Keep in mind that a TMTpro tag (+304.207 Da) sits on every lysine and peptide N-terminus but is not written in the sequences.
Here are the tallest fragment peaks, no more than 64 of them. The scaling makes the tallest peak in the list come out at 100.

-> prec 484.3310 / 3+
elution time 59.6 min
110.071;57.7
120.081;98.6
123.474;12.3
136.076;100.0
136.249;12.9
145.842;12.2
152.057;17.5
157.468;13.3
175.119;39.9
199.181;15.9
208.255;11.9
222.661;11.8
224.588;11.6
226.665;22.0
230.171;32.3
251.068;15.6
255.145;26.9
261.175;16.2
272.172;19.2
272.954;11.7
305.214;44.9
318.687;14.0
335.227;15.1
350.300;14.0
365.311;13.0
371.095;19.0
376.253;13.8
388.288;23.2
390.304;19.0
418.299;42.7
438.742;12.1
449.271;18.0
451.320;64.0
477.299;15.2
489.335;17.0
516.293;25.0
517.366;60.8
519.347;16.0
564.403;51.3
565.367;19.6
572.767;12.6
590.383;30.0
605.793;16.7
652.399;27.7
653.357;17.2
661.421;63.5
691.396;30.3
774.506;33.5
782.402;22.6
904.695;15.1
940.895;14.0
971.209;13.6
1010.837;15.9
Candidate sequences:
* LTAALILK: very strong
PTMs: only the fixed ones
Precursor mass error: -4.7 ppm
Share of listed intensity explained: 26%
Backbone bonds with an ion: 7 of 7
Order taken from the database: none
Interpreted peaks: y_1+ = 451.320 | y_2+ = 564.403 | b_1+ = 418.299 | b_2+ = 519.347 | b_3+ = 590.383 | b_4+ = 661.421 | b_5+ = 774.506 | a_1+ = 390.304 | cleaved tag = 305.214

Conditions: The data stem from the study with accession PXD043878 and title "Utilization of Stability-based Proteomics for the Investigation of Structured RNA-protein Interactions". Sample organism: Homo sapiens. Sample details: strain: LNCaP; material: nuclear lysate. Peptides were generated by digestion with trypsin. The instrument in this experiment was Orbitrap Exploris 480; ions were fragmented by HCD.